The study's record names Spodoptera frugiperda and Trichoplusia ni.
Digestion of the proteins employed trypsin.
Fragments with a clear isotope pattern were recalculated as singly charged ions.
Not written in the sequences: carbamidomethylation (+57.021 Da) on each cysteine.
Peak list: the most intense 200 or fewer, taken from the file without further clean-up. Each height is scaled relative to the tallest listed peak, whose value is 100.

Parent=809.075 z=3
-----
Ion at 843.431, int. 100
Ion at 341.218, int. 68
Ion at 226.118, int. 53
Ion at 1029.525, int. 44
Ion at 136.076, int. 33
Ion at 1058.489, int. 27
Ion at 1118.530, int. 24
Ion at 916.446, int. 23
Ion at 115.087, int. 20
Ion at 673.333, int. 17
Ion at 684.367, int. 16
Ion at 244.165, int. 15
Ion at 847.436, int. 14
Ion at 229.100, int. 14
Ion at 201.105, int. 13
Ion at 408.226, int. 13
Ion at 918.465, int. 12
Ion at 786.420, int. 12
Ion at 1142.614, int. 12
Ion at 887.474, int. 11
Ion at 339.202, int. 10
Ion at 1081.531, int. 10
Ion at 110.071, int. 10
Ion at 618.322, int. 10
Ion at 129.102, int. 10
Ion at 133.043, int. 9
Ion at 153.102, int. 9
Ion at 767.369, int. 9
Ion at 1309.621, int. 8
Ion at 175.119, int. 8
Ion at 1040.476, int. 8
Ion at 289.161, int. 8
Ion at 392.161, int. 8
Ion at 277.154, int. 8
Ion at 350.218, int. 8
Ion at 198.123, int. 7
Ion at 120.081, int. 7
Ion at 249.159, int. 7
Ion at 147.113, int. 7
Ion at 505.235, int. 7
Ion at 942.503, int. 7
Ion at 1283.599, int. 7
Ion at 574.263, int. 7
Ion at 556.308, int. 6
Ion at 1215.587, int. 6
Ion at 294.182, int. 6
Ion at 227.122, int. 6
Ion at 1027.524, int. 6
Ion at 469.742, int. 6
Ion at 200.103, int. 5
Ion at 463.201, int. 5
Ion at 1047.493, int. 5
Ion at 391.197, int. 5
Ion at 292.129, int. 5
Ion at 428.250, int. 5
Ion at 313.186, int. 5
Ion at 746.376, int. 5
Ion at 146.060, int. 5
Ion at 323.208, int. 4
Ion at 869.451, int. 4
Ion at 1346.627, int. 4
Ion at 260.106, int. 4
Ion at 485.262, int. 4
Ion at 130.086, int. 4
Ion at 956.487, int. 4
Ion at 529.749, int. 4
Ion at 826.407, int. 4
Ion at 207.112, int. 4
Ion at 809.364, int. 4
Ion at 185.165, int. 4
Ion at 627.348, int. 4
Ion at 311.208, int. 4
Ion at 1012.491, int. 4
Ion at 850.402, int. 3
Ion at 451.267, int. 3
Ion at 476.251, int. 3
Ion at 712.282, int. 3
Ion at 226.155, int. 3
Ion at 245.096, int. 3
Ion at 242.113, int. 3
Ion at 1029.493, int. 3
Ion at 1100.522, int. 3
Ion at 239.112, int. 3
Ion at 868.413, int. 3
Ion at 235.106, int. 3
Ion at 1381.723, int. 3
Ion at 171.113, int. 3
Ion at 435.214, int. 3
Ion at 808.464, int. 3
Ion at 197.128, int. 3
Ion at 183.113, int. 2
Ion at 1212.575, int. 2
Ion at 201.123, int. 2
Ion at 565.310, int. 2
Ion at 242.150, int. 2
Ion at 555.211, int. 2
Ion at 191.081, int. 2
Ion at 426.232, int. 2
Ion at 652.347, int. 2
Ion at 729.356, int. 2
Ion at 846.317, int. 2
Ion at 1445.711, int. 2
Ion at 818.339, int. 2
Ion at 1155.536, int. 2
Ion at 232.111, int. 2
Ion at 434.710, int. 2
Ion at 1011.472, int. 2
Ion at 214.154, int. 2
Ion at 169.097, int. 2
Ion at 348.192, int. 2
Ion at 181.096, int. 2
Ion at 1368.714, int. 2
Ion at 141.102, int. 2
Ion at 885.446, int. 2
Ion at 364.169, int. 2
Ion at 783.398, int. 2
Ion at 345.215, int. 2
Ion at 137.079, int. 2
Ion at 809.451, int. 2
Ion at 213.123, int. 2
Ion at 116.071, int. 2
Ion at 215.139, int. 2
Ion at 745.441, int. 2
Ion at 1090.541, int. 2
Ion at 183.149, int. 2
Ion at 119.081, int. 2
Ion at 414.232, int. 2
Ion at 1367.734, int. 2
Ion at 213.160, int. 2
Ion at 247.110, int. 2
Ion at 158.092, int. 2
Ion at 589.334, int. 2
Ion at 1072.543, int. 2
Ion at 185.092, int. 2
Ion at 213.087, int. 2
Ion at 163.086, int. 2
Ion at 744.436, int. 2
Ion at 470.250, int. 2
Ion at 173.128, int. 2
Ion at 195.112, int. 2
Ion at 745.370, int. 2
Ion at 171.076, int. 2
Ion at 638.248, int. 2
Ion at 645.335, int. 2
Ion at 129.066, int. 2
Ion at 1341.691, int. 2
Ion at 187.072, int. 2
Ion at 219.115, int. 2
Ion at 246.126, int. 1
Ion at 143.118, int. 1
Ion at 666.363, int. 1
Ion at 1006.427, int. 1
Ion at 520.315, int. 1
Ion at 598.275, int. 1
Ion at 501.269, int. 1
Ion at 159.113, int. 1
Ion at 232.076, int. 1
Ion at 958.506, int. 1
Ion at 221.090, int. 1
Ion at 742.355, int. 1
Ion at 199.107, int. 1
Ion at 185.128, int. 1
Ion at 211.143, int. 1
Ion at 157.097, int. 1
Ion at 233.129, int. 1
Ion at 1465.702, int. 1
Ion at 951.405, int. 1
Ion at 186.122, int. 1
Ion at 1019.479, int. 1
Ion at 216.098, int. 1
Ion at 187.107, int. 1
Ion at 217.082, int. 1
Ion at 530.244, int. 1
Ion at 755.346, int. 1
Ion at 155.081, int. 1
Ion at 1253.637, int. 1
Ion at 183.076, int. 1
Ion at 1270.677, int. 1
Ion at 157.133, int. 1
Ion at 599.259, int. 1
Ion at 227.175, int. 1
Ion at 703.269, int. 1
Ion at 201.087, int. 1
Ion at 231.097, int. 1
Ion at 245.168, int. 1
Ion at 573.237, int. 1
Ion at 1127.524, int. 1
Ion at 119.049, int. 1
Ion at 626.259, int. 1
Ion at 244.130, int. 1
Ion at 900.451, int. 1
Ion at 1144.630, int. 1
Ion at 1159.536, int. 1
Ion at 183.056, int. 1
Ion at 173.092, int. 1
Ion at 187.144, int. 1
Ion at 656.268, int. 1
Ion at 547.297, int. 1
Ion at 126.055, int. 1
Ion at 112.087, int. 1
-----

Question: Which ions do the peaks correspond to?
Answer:
843.43 → y8
1029.53 → y10
1058.49 → b9
684.37 → y13 2+
1142.61 → y11
339.20 → int. PQI
110.07 → imm(H)
618.32 → y6
767.37 → b7
175.12 → y1
1040.48 → b9-H2O
289.16 → y3
350.22 → b3
505.24 → y5
942.50 → y9
1283.60 → b11
428.25 → int. QISV
746.38 → y7
529.75 → b9 2+
826.41 → y8-NH3
185.17 → a2
850.40 → b8-H2O
451.27 → b4
1029.49 → y19-H2O 2+
868.41 → b8
565.31 → b5
426.23 → int. PQIS
652.35 → b6
729.36 → y7-NH3
1155.54 → b10
434.71 → b8 2+
1367.73 → y13
213.16 → b2
158.09 → y1-NH3
742.36 → b13 2+
1465.70 → b13-H2O
1253.64 → y12-NH3
1270.68 → y12
547.30 → b5-H2O
112.09 → imm(R-NH3)

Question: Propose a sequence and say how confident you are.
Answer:
  LVHTNSDTW(kyn)PQISVPQISEGGR (0.90)

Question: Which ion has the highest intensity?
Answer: The ion y8 gives the peak at m/z 843.431; it corresponds to the last 8 residues (PQISEGGR), charge 1+.

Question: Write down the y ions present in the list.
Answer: y1, y3, y5, y6, y7, y8, y9, y10, y11, y12 and y13.